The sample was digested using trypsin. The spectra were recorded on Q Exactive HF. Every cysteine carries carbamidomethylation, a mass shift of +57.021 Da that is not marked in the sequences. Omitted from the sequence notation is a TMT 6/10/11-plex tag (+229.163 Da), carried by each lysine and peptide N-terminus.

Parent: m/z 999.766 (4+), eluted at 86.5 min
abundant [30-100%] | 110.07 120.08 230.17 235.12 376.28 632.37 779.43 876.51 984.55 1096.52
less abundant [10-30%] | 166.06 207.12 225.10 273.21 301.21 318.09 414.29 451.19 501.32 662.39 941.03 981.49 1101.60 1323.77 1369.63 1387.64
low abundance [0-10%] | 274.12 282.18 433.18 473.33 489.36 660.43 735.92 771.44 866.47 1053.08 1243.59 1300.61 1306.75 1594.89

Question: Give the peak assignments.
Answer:
y1: 376.28
y2: 489.36
y4: 660.43
y11: 1323.77
y11++: 662.39
y12++: 735.92
y13++: 771.44
y15++: 876.51
y16++: 941.03
y17++: 984.55
y18++: 1053.08
y19++: 1101.60
b1: 301.21
b2: 414.29
b3: 501.32
b4: 632.37
b5: 779.43
b6: 866.47
b7: 981.49
b8: 1096.52
b9: 1243.59
b10: 1300.61
b11: 1387.64
y11-NH3: 1306.75
b11-H2O: 1369.63
a1: 273.21
a3: 473.33
PH-CO internal: 207.12
HS internal: 225.10
PH internal: 235.12
PLA internal: 282.18
SDD internal: 318.09
PHSE internal: 451.19
immonium H: 110.07
immonium F: 120.08
tag ion: 230.17

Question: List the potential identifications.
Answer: ALSMFSDDFGSFM(ox)LPHSEPLAFPARPGGQGNIK
Reliability: 0.99
Not ruled out: -

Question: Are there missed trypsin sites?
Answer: No.